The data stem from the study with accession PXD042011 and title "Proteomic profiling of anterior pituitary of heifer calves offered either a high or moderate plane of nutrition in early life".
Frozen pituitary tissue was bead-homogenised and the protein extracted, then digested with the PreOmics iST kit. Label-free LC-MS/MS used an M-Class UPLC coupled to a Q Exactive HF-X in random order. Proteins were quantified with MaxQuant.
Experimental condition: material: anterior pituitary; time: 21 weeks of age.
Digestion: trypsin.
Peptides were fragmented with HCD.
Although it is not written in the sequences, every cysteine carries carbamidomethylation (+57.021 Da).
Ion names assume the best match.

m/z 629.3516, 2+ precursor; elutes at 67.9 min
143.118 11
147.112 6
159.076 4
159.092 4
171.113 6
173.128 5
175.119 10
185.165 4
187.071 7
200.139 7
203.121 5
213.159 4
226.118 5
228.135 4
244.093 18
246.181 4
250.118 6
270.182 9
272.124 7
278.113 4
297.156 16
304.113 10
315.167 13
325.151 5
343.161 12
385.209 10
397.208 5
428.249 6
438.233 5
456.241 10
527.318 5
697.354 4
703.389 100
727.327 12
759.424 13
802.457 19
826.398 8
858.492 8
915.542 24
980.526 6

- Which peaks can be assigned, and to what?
  int(GI-CO) (143.118); a2 (159.076); int(GI) (171.113); y1 (175.119); int(VL-CO) (185.165); b2 (187.071); int(VL) (213.159); b3 (244.093); int(GVL) (270.182); int(DGV) (272.124); a4 (315.167); b4-H2O (325.151); b4 (343.161); int(DGVL) (385.209); a5 (428.249); b5-H2O (438.233); b5 (456.241); y7 (703.389); y8 (802.457); y9 (915.542)

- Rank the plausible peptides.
  1. ADGVLVPGGFGIR, probability 99%